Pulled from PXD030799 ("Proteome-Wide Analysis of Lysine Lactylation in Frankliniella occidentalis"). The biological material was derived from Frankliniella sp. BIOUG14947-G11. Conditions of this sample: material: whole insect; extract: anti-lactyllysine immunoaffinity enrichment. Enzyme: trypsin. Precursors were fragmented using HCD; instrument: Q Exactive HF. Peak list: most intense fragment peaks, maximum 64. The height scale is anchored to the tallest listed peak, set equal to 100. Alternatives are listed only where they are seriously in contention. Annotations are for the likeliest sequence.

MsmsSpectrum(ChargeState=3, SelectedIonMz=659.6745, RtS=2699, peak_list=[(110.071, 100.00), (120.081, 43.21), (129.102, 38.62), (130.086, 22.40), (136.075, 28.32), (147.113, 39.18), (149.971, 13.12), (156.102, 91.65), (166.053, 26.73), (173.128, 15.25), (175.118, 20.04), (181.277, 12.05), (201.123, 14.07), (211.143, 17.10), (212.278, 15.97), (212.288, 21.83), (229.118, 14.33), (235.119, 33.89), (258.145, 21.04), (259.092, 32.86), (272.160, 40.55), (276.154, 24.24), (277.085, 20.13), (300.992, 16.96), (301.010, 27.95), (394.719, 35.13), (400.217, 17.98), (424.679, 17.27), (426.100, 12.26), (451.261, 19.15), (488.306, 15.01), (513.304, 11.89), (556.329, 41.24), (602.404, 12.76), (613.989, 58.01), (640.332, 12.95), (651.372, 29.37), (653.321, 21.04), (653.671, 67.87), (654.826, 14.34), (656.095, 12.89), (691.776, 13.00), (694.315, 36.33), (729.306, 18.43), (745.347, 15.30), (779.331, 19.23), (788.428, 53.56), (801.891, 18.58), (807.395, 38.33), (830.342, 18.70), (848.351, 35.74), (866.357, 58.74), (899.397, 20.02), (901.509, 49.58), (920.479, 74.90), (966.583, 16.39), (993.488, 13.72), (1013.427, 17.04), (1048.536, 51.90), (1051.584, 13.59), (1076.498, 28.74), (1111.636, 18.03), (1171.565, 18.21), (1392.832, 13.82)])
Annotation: 147.11 y1; 276.15 y2; 488.31 y4; 651.37 y5; 788.43 y6; 394.72 y6 2+; 901.51 y7; 451.26 y7 2+; 1111.64 y9; 556.33 y9 2+; 920.48 y16 2+; 613.99 y16 3+; 235.12 b2; 779.33 b7; 866.36 b8; 1076.50 b10; 745.35 b13 2+; 801.89 b14 2+; 129.10 y1-H2O; 130.09 y1-NH3; 258.15 y2-H2O; 848.35 b8-H2O; 424.68 b8-H2O 2+; 1171.57 b11-H2O; 654.83 b12-H2O 2+; 653.67 prec-H2O 3+; 201.12 VE-CO internal; 211.14 PI internal; 229.12 VE internal; 110.07 immonium H; 136.08 immonium Y
Proposed peptides:
1. HPK[+72.0211]DDGGSPILHYLVEK - fair, 80%
Neutral mass: 1976.002 Da